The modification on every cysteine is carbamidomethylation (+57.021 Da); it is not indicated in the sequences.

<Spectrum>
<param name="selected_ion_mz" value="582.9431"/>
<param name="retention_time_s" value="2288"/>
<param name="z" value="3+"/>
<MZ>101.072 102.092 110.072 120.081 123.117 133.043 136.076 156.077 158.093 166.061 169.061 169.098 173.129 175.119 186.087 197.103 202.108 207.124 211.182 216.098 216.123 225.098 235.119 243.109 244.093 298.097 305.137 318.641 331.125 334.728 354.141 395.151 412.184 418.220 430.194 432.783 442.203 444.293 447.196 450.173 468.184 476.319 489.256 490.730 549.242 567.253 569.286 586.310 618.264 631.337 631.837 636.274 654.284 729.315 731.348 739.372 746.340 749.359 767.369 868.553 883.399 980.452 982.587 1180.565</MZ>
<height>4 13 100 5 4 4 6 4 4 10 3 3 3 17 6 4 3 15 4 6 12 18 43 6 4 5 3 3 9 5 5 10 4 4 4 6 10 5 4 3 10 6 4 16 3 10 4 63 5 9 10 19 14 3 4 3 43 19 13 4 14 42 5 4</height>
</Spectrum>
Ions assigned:
175.119: y1 +R
418.220: y3 +GW
489.256: y4 +A
586.310: y5 +P
746.340: y6 +C
883.399: y7 +H
442.203: y7++
980.452: y8 +P
490.730: y8++
1180.565: y10 +SI
225.098: b2 +HS
468.184: b4 +QD
567.253: b5 +V
654.284: b6 +S
767.369: b7 +I
158.093: y1-NH3
569.286: y5-NH3
729.315: y6-NH3
450.173: b4-H2O
549.242: b5-H2O
636.274: b6-H2O
318.641: b6-H2O++
749.359: b7-H2O
197.103: a2
739.372: a7
169.098: int. PA
207.124: int. PH-CO
216.098: int. SQ
235.119: int. PH
244.093: int. QD
298.097: int. HC
331.125: int. SQD
395.151: int. PHC
430.194: int. SQDV
101.072: immonium Q
110.072: immonium H
133.043: immonium C(cam)
First choice: HSQDVSIPHCPAGWR
Certainty: 0.99
Modified residues: only the fixed ones; Calculated mass: 1745.8056 Da; Error: +1.1 ppm; Share of listed intensity explained: 78%; Bonds covered: 11 of 14; Species: Homo sapiens; Peptide ends: one end was not made by the enzyme

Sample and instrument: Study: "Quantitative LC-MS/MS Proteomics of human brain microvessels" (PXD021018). Origin (species): Homo sapiens. The sample: material: brain microvessels; extract: tryptic peptides (FASP). Proteolytic enzyme: trypsin. The spectra come from Q Exactive HF, and fragmentation was by HCD.